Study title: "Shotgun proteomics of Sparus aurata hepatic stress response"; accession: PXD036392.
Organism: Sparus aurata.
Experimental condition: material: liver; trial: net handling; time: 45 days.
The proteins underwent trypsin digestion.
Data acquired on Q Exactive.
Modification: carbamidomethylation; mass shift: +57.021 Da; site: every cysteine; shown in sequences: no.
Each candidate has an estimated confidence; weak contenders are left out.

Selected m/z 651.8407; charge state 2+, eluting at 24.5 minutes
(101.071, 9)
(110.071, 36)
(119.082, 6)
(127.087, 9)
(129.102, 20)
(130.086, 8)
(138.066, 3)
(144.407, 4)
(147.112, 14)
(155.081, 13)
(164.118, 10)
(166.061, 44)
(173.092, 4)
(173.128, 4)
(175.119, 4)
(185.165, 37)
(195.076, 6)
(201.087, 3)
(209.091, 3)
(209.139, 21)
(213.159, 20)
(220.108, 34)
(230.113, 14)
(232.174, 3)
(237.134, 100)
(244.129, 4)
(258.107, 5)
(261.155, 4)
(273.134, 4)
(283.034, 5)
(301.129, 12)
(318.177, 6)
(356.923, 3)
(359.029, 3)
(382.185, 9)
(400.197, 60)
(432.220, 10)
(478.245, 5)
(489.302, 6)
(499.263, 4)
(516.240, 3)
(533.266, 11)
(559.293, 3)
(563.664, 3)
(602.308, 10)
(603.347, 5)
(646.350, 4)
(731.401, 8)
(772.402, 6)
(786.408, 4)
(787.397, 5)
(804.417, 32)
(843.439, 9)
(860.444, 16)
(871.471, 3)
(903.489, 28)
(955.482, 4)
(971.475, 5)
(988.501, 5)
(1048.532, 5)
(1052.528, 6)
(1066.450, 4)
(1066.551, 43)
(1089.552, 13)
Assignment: VHYVGTLTNGNK
Confidence in the match: almost certain, 99%
Not ruled out: -
Modified residues: none
Calculated monoisotopic mass: 1301.6728 Da
Backbone bonds with an ion: 10 of 11
Source protein: peptidylprolyl isomerase (LOC115572251, A0A671TUY9)
Location: 25-36
Organism: Sparus aurata
Precursor neutral mass: 1301.667 Da
Stretches of unproven order: G5-T6
Assigned peaks: 110.071 is H immonium, 129.102 is y_1-H2O+, 130.086 is y_1-NH3+, 147.112 is y_1+, 209.139 is a_2+, 237.134 is b_2+, 244.129 is y_2-NH3+, 261.155 is y_2+, 273.134 is internal HY-CO, 301.129 is internal HY, 318.177 is y_3+, 382.185 is b_3-H2O+, 400.197 is b_3+, 432.220 is y_4+, 499.263 is b_4+, 516.240 is y_5-NH3+, 533.266 is y_5+, 602.308 is y_11++, 646.350 is y_6+, 786.408 is y_8-H2O+, 787.397 is y_8-NH3+, 804.417 is y_8+, 871.471 is b_8+, 903.489 is y_9+, 1048.532 is y_10-H2O+, 1066.551 is y_10+
Likely interfering peptide: LVTQEQNTQIK/2 at m/z 651.36, with 213.159 is b_2+, 489.302 is y_4+, 603.347 is y_5+, 731.401 is y_6+, 860.444 is y_7+, 988.501 is y_8+, 1089.552 is y_9+